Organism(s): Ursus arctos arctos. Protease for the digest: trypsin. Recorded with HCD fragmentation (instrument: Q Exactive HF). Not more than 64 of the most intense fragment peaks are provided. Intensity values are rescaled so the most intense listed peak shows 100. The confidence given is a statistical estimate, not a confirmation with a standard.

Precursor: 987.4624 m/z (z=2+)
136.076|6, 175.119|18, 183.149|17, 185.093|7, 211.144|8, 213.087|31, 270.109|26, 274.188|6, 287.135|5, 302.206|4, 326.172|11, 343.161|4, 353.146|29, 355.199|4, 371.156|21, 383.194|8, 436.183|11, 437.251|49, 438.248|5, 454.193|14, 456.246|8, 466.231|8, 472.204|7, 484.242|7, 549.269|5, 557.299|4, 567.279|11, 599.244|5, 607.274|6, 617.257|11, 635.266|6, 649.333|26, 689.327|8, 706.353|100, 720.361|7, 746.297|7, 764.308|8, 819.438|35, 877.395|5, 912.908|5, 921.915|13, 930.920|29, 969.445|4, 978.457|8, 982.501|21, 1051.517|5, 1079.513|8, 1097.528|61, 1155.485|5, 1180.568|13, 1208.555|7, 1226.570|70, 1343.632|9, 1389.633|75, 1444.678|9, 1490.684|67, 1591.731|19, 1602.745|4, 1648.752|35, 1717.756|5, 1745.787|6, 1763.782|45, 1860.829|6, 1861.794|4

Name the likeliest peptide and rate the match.
#1 LPDGTTYES[Formyl]YLGPDYVR, probability 0.90

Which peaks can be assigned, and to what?
136.076 -> imm. Y; 175.119 -> y1; 183.149 -> a2; 185.093 -> internal PD-CO; 211.144 -> b2; 213.087 -> internal PD; 270.109 -> internal PDG; 274.188 -> y2; 326.172 -> b3; 355.199 -> a4; 371.156 -> internal PDGT; 383.194 -> b4; 437.251 -> y3; 456.246 -> a5; 466.231 -> b5-H2O; 472.204 -> internal PDGTT; 484.242 -> b5; 549.269 -> y9++; 567.279 -> b6-H2O; 635.266 -> internal PDGTTY; 649.333 -> y5; 689.327 -> y6-NH3; 706.353 -> y6; 819.438 -> y7; 877.395 -> b8; 921.915 -> y16-H2O++; 930.920 -> y16++; 978.457 -> prec-H2O++; 982.501 -> y8; 1079.513 -> y9-H2O; 1097.528 -> y9; 1155.485 -> b10; 1208.555 -> y10-H2O; 1226.570 -> y10; 1389.633 -> y11; 1490.684 -> y12; 1591.731 -> y13; 1648.752 -> y14; 1763.782 -> y15; 1860.829 -> y16

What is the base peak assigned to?
The peak at m/z 706.353 comes from y6, that is, the last 6 residues (GPDYVR), charge 1+.